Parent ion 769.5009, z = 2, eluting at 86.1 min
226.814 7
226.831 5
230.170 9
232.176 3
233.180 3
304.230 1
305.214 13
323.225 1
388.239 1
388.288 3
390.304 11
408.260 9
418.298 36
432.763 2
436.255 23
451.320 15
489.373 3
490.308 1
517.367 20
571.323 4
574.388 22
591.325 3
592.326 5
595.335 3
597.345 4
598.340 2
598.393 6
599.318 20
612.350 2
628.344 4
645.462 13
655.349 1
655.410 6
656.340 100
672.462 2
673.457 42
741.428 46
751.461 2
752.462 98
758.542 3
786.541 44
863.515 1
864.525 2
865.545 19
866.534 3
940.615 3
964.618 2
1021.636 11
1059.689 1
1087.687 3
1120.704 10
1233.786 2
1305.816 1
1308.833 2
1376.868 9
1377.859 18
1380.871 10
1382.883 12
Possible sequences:
1) [+304.2071]-LVGVLPGFK[+304.2071]: 0.99
PTMs: a TMTpro tag on the N-terminus and a TMTpro tag on K9; Precursor mass error: -1.1 ppm; Bonds covered: 8 of 8; Protein's organism: Bdellovibrio bacteriovorus; Residues the ladder does not order: none
Peak identities: 451.320 y1, 598.393 y2, 655.410 y3, 752.462 y4, 865.545 y5, 964.618 y6, 1021.636 y7, 1120.704 y8, 418.298 b1, 517.367 b2, 574.388 b3, 673.457 b4, 786.541 b5, 940.615 b7, 1087.687 b8, 390.304 a1, 489.373 a2, 645.462 a4, 758.542 a5, 1059.689 a8, 305.214 intact tag

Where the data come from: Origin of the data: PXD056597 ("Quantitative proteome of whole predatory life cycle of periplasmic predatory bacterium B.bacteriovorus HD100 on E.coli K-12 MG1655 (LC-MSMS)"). This sample is of Bdellovibrio bacteriovorus HD100 origin. Recorded for this sample: strain: HD100 and K-12 MG1655; material: cell pellet; genotype: wild type; medium: Ca/HEPES buffer. For digestion, trypsin was used. Recorded on Orbitrap Fusion Lumos.